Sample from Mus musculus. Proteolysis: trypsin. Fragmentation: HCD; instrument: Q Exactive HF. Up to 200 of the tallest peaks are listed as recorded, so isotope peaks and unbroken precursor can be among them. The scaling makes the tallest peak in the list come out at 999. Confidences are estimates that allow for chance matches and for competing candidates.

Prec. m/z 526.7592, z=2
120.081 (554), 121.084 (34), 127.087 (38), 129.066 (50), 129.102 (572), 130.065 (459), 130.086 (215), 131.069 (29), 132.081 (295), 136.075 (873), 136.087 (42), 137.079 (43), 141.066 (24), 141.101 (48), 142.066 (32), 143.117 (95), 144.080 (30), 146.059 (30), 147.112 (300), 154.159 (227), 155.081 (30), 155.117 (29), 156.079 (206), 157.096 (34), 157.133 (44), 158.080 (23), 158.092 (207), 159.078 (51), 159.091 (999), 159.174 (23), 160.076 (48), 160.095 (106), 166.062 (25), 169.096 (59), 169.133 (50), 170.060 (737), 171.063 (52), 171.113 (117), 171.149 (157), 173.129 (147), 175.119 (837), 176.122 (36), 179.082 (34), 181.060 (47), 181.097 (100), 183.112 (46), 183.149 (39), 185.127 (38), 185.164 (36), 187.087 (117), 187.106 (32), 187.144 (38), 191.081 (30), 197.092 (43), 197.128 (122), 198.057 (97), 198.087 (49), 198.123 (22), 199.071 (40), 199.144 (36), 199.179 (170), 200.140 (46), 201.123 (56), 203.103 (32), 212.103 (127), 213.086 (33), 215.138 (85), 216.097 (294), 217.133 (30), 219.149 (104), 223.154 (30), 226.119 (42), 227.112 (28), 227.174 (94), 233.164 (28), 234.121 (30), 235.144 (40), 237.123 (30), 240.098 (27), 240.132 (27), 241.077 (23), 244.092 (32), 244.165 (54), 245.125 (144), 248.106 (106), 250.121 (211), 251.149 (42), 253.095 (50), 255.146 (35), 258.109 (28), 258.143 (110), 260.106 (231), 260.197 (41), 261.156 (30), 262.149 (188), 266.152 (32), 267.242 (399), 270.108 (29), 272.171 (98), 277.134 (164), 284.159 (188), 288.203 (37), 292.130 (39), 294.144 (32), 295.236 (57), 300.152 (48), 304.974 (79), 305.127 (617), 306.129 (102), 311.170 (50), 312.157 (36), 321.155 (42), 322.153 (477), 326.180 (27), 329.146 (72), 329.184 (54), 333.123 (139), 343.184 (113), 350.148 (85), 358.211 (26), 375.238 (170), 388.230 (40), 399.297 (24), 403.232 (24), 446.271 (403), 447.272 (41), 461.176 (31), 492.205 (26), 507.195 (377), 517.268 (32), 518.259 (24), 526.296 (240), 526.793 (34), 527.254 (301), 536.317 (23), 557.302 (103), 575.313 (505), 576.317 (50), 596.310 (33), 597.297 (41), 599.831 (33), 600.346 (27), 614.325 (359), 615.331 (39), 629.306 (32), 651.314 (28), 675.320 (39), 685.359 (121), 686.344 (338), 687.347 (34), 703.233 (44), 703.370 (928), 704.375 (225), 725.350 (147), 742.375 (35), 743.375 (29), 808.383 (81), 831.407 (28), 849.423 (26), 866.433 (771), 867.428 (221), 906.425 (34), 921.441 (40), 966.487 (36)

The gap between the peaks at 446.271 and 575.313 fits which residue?
The difference is 129.042, which corresponds to glutamate (E), residue mass 129.043.

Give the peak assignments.
175.119: y_1+
262.149: y_2+
375.238: y_3+
446.271: y_4+
575.313: y_5+
703.370: y_6+
866.433: y_7+
350.148: b_2+
158.092: y_1-NH3+
245.125: y_2-NH3+
358.211: y_3-NH3+
557.302: y_5-H2O+
685.359: y_6-H2O+
686.344: y_6-NH3+
343.184: y_6-H2O++
461.176: b_3-NH3+
322.153: a_2+
157.133: AL-CO internal
173.129: LS-CO internal
183.112: LS-H2O internal
185.127: AL internal
201.123: LS internal
240.098: QE-H2O internal
258.109: QE internal
292.130: YQ internal
329.146: QEA internal
492.205: YQEA internal
136.075: immonium Y
159.091: immonium W
137.079: immonium Y iso1
160.095: immonium W iso1
176.122: y_1+ iso1
447.272: y_4+ iso1
576.317: y_5+ iso1
687.347: y_6-NH3+ iso1
704.375: y_6+ iso1

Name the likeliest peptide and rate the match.
WYQEALSR
Match probability: 99%
Alternatives: -

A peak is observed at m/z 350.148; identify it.
What appears at m/z 350.148 is b_2+, namely the first 2 residues (WY), charge 1+.

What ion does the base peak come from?
That peak, m/z 159.091, is immonium W: the immonium ion of tryptophan.